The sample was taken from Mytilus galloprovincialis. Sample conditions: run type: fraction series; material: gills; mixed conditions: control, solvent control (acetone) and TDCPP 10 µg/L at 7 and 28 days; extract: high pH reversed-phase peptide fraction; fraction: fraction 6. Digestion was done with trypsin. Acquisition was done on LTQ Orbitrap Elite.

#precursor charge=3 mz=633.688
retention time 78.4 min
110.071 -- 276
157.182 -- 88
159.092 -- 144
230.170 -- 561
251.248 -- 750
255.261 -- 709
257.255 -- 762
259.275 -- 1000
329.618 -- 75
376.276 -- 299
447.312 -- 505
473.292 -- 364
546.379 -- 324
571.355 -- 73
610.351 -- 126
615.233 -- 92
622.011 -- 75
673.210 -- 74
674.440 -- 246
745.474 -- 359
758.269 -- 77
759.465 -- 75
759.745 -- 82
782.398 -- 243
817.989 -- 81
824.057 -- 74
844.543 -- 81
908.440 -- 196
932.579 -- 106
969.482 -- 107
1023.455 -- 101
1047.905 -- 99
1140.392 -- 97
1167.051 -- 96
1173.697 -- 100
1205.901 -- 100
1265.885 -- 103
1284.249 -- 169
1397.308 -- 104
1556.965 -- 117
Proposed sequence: K[TMT6plex]DHGDWSVAQVAK[TMT6plex]
Probability: 0.95
Chemical formula: C79[13C]8H137N21[15N]2O24; Theoretical neutral mass: 1898.0416 Da; Intensity explained: 39%; Backbone bonds with an ion: 9 of 12; Taxon: Mytilus galloprovincialis; Neutral mass: 1898.042 Da; Residues the ladder does not order: K1-D2, G4-D5, W6-S7
Fragment ions: 110.071: imm(H), 159.092: imm(W), 230.170: intact tag, 376.276: y1, 447.312: y2, 473.292: b2, 546.379: y3, 610.351: b3, 674.440: y4, 745.474: y5, 782.398: b5, 844.543: y6